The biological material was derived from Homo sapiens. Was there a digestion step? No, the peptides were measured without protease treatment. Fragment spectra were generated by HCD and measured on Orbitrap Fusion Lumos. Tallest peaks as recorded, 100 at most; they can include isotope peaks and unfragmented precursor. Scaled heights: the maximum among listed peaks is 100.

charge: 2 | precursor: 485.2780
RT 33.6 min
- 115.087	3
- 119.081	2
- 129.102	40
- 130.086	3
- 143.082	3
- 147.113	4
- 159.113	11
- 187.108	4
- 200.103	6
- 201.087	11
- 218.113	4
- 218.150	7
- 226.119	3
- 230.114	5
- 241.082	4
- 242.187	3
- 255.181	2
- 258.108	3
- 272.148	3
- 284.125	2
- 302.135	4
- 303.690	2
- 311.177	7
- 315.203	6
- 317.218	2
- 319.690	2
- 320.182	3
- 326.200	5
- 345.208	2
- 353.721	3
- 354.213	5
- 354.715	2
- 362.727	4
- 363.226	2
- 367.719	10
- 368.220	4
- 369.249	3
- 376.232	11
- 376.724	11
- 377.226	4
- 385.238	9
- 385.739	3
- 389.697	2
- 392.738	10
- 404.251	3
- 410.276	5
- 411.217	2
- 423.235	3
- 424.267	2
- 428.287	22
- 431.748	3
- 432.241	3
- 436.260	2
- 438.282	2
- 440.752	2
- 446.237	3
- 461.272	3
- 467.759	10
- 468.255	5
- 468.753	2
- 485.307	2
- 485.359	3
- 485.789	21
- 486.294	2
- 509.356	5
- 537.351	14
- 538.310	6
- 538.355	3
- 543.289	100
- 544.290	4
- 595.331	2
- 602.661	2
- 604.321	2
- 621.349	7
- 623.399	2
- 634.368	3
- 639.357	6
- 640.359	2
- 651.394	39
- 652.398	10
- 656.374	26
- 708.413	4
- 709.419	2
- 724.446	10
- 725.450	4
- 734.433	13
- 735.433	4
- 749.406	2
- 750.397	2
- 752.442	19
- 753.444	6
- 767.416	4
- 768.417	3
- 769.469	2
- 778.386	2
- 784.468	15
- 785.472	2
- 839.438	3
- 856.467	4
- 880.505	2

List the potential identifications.
LPRAVNTQA - 99%

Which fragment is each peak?
218.113 (y2 +QA), 856.467 (y8), 438.282 (b4), 537.351 (b5 +V), 651.394 (b6 +N), 326.200 (b6++), 752.442 (b7 +T), 376.724 (b7++), 880.505 (b8 +Q), 440.752 (b8++), 200.103 (y2-H2O), 201.087 (y2-NH3), 302.135 (y3-NH3), 839.438 (y8-NH3), 634.368 (b6-NH3), 734.433 (b7-H2O), 367.719 (b7-H2O++), 431.748 (b8-H2O++), 432.241 (b8-NH3++), 509.356 (a5), 623.399 (a6), 724.446 (a7), 424.267 (internal-PRAV), 538.310 (internal-PRAVN), 639.357 (internal-PRAVNT), 368.220 (b7-H2O++ 13C), 377.226 (b7++ 13C), 538.355 (b5 13C), 640.359 (internal-PRAVNT 13C), 652.398 (b6 13C), 725.450 (a7 13C), 735.433 (b7-H2O 13C), 753.444 (b7 13C)

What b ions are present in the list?
b4, b5, b6, b7 and b8.

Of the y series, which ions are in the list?
y2 and y8.

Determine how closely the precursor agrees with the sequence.
Error +1.2 ppm vs. calculated m/z 485.2774.